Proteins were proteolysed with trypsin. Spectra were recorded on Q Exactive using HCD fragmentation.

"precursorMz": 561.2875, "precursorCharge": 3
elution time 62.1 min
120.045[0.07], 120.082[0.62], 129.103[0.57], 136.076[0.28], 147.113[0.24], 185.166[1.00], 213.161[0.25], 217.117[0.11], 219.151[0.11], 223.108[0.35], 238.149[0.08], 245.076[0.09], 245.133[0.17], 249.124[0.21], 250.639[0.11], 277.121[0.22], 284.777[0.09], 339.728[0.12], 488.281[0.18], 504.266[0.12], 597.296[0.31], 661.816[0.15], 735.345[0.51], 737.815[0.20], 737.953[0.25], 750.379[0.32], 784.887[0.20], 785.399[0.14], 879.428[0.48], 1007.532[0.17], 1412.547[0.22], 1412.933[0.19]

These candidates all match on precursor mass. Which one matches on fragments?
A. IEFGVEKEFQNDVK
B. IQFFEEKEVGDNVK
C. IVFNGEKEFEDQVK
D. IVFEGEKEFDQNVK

Best fit: D

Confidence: 0.99
Annotation: imm(F) (120.08) | y1-H2O (129.10) | y1 (147.11) | a2 (185.17) | b2 (213.16) | internal-FE-CO (249.12) | internal-FE (277.12) | y4 (488.28) | y8(2+) (504.27) | y10(2+) (597.30) | b11(2+) (661.82) | y12(2+) (735.35) | y6 (750.38) | y13(2+) (784.89) | y7 (879.43) | y8 (1007.53)